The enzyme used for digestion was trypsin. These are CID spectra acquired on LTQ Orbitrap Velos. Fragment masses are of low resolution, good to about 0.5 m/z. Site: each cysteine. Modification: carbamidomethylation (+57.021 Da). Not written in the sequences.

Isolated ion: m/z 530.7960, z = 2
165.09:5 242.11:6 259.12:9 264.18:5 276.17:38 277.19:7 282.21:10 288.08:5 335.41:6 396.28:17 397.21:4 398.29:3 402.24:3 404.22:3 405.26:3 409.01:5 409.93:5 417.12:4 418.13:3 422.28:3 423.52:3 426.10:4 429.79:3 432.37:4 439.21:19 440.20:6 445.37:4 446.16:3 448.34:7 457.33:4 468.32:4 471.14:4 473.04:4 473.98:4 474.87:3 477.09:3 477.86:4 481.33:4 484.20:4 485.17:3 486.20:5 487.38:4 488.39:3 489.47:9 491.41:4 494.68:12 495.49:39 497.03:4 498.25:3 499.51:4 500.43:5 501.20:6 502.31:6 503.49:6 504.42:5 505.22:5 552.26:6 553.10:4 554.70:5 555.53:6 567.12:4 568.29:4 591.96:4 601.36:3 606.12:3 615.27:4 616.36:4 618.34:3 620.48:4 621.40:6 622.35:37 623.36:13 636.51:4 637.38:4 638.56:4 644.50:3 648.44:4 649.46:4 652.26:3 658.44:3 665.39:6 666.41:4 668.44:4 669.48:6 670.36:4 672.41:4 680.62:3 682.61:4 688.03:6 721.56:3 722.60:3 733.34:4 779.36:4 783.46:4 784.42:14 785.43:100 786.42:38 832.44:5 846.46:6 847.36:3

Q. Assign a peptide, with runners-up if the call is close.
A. FQYILNPR[Label:13C(6)15N(4)] [0.98]

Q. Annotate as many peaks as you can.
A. 259.12 b2-17, 276.17 b2, 282.21 y2, 396.28 y3, 397.21 y3 13C, 422.28 b3-17, 439.21 b3, 440.20 b3 13C, 552.26 b4, 622.35 y5, 623.36 y5 13C, 665.39 b5, 779.36 b6, 785.43 y6, 786.42 y6 13C

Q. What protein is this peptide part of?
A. Diacylglycerol kinase alpha (DGKA, P23743), residues 397 to 404; the same sequence is also encoded elsewhere (other genes: 1).

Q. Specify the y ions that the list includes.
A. y2, y3, y5 and y6.

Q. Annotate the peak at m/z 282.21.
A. That peak, m/z 282.21, is y2: the last 2 residues (PR), charge 1+.